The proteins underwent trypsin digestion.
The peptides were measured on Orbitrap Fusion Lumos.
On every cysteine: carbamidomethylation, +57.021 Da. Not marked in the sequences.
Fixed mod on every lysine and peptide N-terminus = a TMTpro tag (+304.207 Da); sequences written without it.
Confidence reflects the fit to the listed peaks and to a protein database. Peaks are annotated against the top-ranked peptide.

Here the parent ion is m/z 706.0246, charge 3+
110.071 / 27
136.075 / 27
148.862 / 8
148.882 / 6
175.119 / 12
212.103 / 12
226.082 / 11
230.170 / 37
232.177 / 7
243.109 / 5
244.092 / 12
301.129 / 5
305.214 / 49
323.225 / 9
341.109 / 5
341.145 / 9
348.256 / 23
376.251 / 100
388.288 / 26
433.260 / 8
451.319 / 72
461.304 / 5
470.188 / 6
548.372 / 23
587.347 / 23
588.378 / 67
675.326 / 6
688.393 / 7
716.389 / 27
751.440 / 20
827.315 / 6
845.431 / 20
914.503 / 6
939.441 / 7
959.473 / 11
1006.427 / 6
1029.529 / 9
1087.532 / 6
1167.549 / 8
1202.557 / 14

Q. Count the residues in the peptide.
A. 12 residues.

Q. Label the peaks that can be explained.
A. y1 = 451.32, y2 = 588.38, y3 = 751.44, y4 = 914.50, y5 = 1029.53, b1 = 376.25, b3 = 587.35, b4 = 716.39, b5 = 845.43, b6 = 959.47, b7 = 1087.53, b8 = 1202.56, a1 = 348.26, a4 = 688.39, int(PN) = 212.10, int(NE-18) = 226.08, int(NQ) = 243.11, int(NE) = 244.09, int(YH) = 301.13, int(PNE) = 341.15, int(PNEE) = 470.19, Imm-H = 110.07, Imm-Y = 136.08, cleaved tag = 305.21

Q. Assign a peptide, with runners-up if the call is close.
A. APNEENQDYYHK [0.99]